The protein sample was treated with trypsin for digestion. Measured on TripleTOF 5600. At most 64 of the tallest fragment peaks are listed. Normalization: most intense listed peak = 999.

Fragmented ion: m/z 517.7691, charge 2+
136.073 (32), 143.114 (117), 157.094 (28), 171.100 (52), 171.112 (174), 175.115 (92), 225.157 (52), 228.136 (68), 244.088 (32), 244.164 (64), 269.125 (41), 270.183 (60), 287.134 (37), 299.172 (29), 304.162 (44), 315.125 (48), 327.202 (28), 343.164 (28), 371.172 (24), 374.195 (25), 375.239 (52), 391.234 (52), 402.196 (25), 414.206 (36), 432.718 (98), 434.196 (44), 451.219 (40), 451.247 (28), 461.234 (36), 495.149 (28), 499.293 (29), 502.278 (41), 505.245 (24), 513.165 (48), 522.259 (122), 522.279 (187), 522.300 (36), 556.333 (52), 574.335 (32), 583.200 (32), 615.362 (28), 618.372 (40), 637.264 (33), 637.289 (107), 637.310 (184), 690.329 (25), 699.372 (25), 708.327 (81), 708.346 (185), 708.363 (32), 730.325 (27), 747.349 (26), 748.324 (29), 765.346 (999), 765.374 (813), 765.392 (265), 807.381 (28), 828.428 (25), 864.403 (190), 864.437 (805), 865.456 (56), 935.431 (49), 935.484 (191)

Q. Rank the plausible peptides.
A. VAVGADAFER, 99%

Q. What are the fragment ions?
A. b2 171.112, b3 270.183, y2-NH3 287.134, int. AVGA 299.172, y2 304.162, b4 327.202, y8++ 432.718, y3-NH3 434.196, y4-NH3 505.245, y4 522.259, y5 637.289, y6-H2O 690.329, y6 708.327, y7-H2O 747.349, y7-NH3 748.324, y7 765.346, y8 864.437

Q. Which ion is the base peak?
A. That's y7 at m/z 765.346, in other words the last 7 residues (GADAFER), charge 1+.

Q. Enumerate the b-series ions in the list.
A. b2, b3 and b4.

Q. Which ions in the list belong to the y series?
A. y2, y4, y5, y6, y7 and y8.